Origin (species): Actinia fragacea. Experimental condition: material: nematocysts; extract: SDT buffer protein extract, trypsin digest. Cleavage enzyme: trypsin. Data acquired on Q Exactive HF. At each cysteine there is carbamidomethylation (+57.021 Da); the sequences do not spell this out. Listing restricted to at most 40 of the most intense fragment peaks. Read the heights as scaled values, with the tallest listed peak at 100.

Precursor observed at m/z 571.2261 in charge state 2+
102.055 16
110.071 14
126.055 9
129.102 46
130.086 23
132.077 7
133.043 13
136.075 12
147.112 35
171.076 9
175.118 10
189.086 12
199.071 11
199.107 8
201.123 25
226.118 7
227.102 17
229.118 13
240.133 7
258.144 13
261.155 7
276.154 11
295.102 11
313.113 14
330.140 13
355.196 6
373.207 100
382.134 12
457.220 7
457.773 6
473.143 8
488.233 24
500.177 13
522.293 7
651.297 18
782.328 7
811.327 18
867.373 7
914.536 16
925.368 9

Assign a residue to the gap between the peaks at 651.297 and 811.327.
The match is cysteine (C) with carbamidomethylation: gap 160.030, residue mass 160.031.

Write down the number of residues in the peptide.
9 residues long.

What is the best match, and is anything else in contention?
ESNCYDPEK
Probability correct: 99%
Alternatives: none

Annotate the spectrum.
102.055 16 a1
110.071 14 ?
126.055 9 ?
129.102 46 y1-H2O
130.086 23 y1-NH3
132.077 7 ?
133.043 13 imm. C(cam)
136.075 12 imm. Y
147.112 35 y1
171.076 9 ?
175.118 10 ?
189.086 12 a2
199.071 11 b2-H2O
199.107 8 internal-PE-CO
201.123 25 ?
226.118 7 ?
227.102 17 internal-PE
229.118 13 ?
240.133 7 ?
258.144 13 y2-H2O
261.155 7 ?
276.154 11 y2
295.102 11 ?
313.113 14 b3-H2O
330.140 13 ?
355.196 6 y3-H2O
373.207 100 y3
382.134 12 ?
457.220 7 ?
457.773 6 ?
473.143 8 b4-H2O
488.233 24 y4
500.177 13 ?
522.293 7 ?
651.297 18 y5
782.328 7 ?
811.327 18 y6
867.373 7 ?
914.536 16 ?
925.368 9 y7

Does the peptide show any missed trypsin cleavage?
None present.